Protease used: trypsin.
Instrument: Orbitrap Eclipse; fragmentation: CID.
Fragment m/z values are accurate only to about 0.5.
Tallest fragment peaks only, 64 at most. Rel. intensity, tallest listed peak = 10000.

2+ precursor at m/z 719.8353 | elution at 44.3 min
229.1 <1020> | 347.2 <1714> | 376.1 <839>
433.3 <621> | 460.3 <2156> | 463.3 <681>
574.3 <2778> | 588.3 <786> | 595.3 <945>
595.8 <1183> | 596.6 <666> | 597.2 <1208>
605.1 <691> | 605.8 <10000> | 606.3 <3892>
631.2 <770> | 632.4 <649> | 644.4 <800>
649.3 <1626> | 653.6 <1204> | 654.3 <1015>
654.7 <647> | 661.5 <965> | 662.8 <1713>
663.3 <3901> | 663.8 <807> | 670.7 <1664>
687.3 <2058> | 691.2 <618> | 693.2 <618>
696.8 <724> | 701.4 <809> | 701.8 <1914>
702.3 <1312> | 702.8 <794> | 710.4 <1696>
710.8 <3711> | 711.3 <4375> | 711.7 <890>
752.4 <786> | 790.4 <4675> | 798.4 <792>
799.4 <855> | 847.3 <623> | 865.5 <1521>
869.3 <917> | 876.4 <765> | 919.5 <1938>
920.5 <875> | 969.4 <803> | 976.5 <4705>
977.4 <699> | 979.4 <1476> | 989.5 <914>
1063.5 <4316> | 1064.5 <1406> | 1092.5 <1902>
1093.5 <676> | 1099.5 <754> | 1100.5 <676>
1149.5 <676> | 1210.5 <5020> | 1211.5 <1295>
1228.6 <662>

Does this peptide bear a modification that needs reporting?
None.

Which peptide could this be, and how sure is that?
VEFSGECLNLGDR
Conf.: 99%

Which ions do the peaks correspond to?
229.1 [b2], 347.2 [y3], 376.1 [b3], 460.3 [y4], 463.3 [b4], 574.3 [y5], 605.8 [y11(2+)], 631.2 [b6-H2O], 649.3 [b6], 661.5 [y12-H2O(2+)], 687.3 [y6], 710.8 [precursor-H2O(2+)], 752.4 [b7], 790.4 [y7], 847.3 [b8-H2O], 865.5 [b8], 919.5 [y8], 920.5 [y8 isotope], 976.5 [y9], 977.4 [y9 isotope], 979.4 [b9], 1063.5 [y10], 1064.5 [y10 isotope], 1092.5 [b10], 1093.5 [b10 isotope], 1149.5 [b11], 1210.5 [y11], 1211.5 [y11 isotope]

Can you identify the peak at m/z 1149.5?
The peak at m/z 1149.5 belongs to b11, i.e. the first 11 residues (VEFSGECLNLG), charge 1+.

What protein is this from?
Beta-crystallin B1 (Crybb1, Q9WVJ5), residues 72 to 84.

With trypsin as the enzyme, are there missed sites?
No missed sites.

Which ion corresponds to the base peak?
At m/z 605.8 the ion is y11(2+), which denotes the last 11 residues (FSGECLNLGDR), charge 2+.